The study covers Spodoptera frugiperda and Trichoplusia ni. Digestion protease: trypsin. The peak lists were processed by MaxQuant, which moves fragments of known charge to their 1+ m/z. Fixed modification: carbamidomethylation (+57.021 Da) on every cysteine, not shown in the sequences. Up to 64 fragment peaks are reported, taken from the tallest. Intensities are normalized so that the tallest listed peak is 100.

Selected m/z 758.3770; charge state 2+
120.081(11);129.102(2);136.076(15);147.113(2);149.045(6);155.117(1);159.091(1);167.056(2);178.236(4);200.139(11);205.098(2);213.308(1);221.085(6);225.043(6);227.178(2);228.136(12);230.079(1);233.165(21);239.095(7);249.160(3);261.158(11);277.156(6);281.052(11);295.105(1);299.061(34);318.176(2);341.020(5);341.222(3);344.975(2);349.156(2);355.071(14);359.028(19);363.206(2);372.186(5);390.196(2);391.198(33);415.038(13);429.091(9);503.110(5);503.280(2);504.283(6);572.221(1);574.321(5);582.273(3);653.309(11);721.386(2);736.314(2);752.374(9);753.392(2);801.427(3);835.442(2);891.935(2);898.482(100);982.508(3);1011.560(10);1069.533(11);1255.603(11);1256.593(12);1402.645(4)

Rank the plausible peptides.
IFGESFNFAIENK - 99%

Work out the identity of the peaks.
a2 233.17, y9 1069.53, b11 1255.60, b2 261.16, immonium F 120.08, y5 574.32, y3-H2O 372.19, y12 1402.65, y8 982.51, y4 503.28, y1-H2O 129.10, y1 147.11, y6 721.39, y3 390.20, y7 835.44, b3 318.18

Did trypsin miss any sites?
There are none.

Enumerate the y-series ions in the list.
y1, y3, y4, y5, y6, y7, y8, y9 and y12.